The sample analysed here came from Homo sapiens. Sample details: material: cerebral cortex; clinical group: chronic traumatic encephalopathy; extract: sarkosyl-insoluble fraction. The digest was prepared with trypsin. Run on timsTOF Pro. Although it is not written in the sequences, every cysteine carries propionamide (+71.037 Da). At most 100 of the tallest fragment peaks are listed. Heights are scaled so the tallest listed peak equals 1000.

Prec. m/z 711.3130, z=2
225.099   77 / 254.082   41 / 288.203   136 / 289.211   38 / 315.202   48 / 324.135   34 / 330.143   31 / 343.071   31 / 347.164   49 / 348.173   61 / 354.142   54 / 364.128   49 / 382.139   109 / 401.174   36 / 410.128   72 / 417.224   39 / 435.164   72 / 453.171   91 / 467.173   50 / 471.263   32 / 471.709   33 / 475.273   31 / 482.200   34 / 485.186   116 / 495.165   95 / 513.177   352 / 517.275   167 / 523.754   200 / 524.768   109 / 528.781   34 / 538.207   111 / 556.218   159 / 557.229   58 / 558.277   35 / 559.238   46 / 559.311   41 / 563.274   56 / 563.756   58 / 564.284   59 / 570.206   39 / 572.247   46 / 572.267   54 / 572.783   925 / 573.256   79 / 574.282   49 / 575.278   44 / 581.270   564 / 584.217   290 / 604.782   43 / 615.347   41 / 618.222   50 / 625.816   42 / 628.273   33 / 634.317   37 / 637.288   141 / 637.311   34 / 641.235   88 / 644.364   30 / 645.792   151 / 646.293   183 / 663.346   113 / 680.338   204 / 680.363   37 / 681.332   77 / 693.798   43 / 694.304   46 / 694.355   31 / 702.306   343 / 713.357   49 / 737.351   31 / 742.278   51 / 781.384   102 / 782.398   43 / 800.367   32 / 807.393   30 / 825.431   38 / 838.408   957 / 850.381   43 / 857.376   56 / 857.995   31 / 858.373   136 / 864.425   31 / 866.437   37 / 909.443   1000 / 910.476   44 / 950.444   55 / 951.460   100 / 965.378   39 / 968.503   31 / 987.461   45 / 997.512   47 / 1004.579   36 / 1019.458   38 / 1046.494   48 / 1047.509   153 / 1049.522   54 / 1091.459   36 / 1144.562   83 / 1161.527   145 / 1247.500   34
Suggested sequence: MEDHAGTYGLGDR
Assignment confidence: very strong, 99%
Theoretical neutral mass: 1420.6041 Da
Error: +5.1 ppm
Cleavages seen: 10 of 12
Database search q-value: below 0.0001
Source protein: Microtubule-associated protein tau (MAPT, P10636)
Position in protein: 11-23
Protein's organism: Homo sapiens
Measured neutral mass: 1420.611 Da
Interpreted peaks: 330.143 [y3-NH3+] | 347.164 [y3+] | 364.128 [int EDH-H2O] | 382.139 [int EDH] | 453.171 [b8++] | 495.165 [b4-H2O+] | 513.177 [b4+] | 517.275 [y5+] | 523.754 [y10++] | 556.218 [a5+] | 572.267 [y11-H2O++] | 581.270 [y11++] | 584.217 [b5+] | 641.235 [b6+] | 645.792 [y12++] | 646.293 [y12++ iso1] | 680.338 [y6+] | 702.306 [precursor-H2O++] | 742.278 [b7+] | 781.384 [y7+] | 838.408 [y8+] | 909.443 [y9+] | 1046.494 [y10+] | 1161.527 [y11+] | 1247.500 [b12+]